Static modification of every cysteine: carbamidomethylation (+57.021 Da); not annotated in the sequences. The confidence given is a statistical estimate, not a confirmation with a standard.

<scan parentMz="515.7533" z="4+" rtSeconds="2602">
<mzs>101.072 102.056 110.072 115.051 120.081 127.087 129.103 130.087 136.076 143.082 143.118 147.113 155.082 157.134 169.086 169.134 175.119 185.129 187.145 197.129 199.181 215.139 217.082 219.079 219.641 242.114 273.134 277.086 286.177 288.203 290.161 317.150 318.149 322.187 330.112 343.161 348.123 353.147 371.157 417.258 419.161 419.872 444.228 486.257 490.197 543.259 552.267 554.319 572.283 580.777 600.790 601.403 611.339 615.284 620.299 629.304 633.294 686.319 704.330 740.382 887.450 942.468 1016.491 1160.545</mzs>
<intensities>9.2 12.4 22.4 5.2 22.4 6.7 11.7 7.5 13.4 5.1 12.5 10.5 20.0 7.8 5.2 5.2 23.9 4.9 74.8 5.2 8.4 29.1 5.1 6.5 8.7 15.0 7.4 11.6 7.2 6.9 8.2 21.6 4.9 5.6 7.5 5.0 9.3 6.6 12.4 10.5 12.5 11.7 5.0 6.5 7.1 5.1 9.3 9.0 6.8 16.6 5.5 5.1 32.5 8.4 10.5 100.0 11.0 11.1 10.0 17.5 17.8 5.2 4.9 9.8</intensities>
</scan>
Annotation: y1 +R 175.119, y2 +K[+114.0429] 417.258, y3 +H 554.319, y4 +G 611.339, y5 +E 740.382, y6 +F 887.450, y6^2 444.228, y7 +E 1016.491, y8^2 +S 552.267, y9 +G 1160.545, y9^2 580.777, y10^2 +P 629.304, y10^3 419.872, b2 +TL 215.139, b3 +A 286.177, b5 +AE 486.257, b6 +M[+15.9949] 633.294, b7 +A 704.330, y8-H2O^2 543.259, y10-H2O^2 620.299, b2-H2O 197.129, b6-H2O 615.284, b7-H2O 686.319, a2 187.145, int(PG-CO) 127.087, int(AA) 143.082, int(PG) 155.082, int(LA-CO) 157.134, int(LA) 185.129, int(SE) 217.082, int(M[+15.9949]A) 219.079, int(PGS) 242.114, int(EM[+15.9949]) 277.086, int(M[+15.9949]AV) 318.149, int(AEM[+15.9949]-H2O) 330.112, int(AEM[+15.9949]) 348.123, int(PGSE) 371.157, int(AAEM[+15.9949]) 419.161, immonium E 102.056, immonium H 110.072, immonium F 120.081
Proposed peptide: TLAAEM[+15.9949]AVPGSEFEGHK[+114.0429]R
Estimated probability: 0.99
PTMs: oxidation on M6 and a diglycine remnant of ubiquitin on K17
Molecular formula: C87H138N26O30S
Backbone bonds with an ion: 15 of 17
Taxon: Homo sapiens

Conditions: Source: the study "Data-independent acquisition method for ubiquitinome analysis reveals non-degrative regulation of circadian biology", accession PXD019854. Sampled organism(s): Homo sapiens. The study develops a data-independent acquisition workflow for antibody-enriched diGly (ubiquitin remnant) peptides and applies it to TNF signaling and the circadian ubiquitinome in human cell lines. Digest: trypsin. The peptide ions were fragmented by HCD; the mass spectrometer was Q Exactive.